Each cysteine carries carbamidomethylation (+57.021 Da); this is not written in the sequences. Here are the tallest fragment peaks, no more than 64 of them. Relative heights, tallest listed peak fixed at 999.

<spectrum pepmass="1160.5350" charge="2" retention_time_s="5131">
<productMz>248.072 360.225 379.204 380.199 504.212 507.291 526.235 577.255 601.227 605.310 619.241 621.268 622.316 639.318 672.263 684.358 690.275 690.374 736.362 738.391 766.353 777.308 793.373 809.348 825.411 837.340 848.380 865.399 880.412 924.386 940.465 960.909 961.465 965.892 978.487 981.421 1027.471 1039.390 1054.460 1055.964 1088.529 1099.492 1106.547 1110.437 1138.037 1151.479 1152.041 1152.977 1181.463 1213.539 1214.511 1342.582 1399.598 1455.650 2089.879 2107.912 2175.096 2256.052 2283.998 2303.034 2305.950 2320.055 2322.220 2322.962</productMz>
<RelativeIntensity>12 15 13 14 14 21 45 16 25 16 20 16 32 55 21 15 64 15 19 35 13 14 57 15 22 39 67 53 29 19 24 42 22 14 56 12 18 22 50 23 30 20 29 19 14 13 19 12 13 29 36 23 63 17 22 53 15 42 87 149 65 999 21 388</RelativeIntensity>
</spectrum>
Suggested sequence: VLFFDNELQDCNSVLM(+15.99)MTK
Certainty: very likely
Alternative assignments: VLFFDNELQDCNSVLMM(+15.99)TK [long shot]
PTMs: oxidation on M16
Monoisotopic mass: 2319.0585 Da
Precursor mass error: -1.3 ppm
Backbone bonds with an ion: 14 of 18
Ion assignments for the first candidate:
| m/z | ion |
|---|---|
| 360.225 | b(3) |
| 379.204 | y(3) |
| 507.291 | b(4) |
| 526.235 | y(4) |
| 622.316 | b(5) |
| 639.318 | y(5) |
| 736.362 | b(6) |
| 738.391 | y(6) |
| 825.411 | y(7) |
| 848.380 | b(7)-17 |
| 865.399 | b(7) |
| 961.465 | b(8)-17 |
| 978.487 | b(8) |
| 1054.460 | y(17)^2+ |
| 1088.529 | b(9)-18 |
| 1099.492 | y(9) |
| 1106.547 | b(9) |
| 1152.041 | precursor-17^2+ |
| 1214.511 | y(10) |
| 1342.582 | y(11) |
| 1455.650 | y(12) |
| 2089.879 | y(17)-18 |
| 2107.912 | y(17) |
| 2320.055 | precursor |

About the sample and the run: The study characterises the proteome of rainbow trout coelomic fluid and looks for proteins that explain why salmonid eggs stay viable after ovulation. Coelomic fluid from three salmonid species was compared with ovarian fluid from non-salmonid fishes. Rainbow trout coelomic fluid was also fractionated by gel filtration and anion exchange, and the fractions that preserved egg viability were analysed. Cleavage enzyme: trypsin. Spectrometer: timsTOF Pro.